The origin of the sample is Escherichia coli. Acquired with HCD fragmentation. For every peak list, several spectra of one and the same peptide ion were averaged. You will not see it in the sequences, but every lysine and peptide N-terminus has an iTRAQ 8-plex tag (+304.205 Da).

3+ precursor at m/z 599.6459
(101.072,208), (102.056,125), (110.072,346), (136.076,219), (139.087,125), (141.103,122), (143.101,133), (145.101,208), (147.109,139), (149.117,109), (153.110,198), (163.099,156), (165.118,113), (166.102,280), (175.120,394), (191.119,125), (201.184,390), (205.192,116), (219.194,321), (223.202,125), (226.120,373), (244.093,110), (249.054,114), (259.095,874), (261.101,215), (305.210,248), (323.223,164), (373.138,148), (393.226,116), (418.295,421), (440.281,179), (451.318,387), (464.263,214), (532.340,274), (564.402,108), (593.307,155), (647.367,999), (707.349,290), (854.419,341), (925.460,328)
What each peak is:
y1 +R	175.120
y3 +FA	393.226
y4 +A	464.263
y5 +E	593.307
y6 +N	707.349
y7 +F	854.419
y8 +A	925.460
b1 +L	418.295
b2 +N	532.340
b3 +D	647.367
Imm-Q	101.072
Imm-E	102.056
cleaved tag	305.210
Candidates:
- LNDPQAFNEAFAR (confident, 99%)
PTMs: only the fixed ones | Theoretical neutral mass: 1795.9160 Da | Share of listed intensity explained: 41% | Source protein: Catalase-peroxidase (katG, P13029) | Position in protein: 394-406